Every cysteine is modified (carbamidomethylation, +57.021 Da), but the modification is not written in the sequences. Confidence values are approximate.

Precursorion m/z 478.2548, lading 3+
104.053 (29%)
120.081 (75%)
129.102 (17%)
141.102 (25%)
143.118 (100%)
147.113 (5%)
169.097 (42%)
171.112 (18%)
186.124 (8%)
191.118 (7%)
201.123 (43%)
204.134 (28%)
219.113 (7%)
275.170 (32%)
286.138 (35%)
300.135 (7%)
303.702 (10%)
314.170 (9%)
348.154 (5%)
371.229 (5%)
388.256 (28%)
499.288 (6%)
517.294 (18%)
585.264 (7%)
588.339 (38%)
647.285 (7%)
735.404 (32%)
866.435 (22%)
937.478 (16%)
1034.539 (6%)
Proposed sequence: GIDIPAMFAELAGK (0.99)
Modified residues: none; Elemental formula: C65H105N15O19S; Measured neutral mass: 1431.743 Da
Ions assigned: 147.113 y1 | 204.134 y2 | 275.170 y3 | 388.256 y4 | 517.294 y5 | 588.339 y6 | 735.404 y7 | 866.435 y8 | 937.478 y9 | 1034.539 y10 | 171.112 b2 | 286.138 b3 | 129.102 y1-H2O | 186.124 y2-H2O | 371.229 y4-NH3 | 499.288 y5-H2O | 143.118 a2 | 141.102 int. PA-CO | 169.097 int. PA | 191.118 int. FA-CO | 219.113 int. FA | 300.135 int. PAM | 314.170 int. AEL | 348.154 int. FAE | 647.285 int. PAMFAE | 104.053 imm(M) | 120.081 imm(F)

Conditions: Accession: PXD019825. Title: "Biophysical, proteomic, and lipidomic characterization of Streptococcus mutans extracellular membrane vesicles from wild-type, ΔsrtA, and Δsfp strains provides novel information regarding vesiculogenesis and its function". organism=Streptococcus mutans serotype C. Experimental condition: material: cytoplasmic membrane; medium: Terleckyj defined medium; genotype: srtA deletion. Proteins were digested with trypsin. The experiment used Q Exactive HF as its mass spectrometer.